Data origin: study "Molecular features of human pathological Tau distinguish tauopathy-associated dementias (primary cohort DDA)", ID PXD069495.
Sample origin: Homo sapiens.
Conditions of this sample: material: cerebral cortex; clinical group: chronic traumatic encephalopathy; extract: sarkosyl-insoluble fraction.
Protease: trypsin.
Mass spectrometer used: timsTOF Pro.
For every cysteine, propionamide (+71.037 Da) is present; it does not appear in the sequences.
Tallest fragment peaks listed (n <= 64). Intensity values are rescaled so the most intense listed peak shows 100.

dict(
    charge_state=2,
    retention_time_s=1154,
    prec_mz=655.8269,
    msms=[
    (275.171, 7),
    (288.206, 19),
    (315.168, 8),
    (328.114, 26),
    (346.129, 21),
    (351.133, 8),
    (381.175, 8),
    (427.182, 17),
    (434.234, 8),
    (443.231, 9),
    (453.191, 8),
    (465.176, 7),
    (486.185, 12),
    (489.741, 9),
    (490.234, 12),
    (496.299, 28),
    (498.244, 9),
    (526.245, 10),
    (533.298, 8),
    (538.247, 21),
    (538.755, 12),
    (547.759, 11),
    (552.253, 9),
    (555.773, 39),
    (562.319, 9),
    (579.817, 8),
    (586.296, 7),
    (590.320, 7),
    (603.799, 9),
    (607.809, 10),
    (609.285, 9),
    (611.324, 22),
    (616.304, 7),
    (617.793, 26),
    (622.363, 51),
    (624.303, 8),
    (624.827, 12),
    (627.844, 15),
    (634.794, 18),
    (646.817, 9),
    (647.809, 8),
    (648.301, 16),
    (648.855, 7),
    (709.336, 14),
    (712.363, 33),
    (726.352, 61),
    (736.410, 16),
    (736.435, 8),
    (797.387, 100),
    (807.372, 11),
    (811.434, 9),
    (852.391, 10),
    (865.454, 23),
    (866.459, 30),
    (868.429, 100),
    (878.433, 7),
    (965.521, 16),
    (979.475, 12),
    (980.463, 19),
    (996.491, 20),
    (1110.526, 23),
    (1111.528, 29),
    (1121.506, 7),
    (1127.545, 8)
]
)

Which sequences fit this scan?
{"SLNQAADDHALR": "secure, 99%"}

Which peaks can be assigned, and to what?
m/z 288.21: y2
m/z 315.17: b3
m/z 443.23: b4
m/z 489.74: y9-H2O++
m/z 490.23: y9-NH3++
m/z 496.30: y4
m/z 555.77: y10++
m/z 603.80: y11-NH3++
m/z 611.32: y5
m/z 646.82: precursor-H2O++
m/z 709.34: y6-NH3
m/z 726.35: y6
m/z 797.39: y7
m/z 868.43: y8
m/z 979.48: y9-NH3
m/z 996.49: y9
m/z 1110.53: y10
m/z 1111.53: y10 isotope

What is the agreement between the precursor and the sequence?
Expected m/z 655.8260; deviation +1.4 ppm.

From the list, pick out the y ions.
y2, y4, y5, y6, y7, y8, y9 and y10.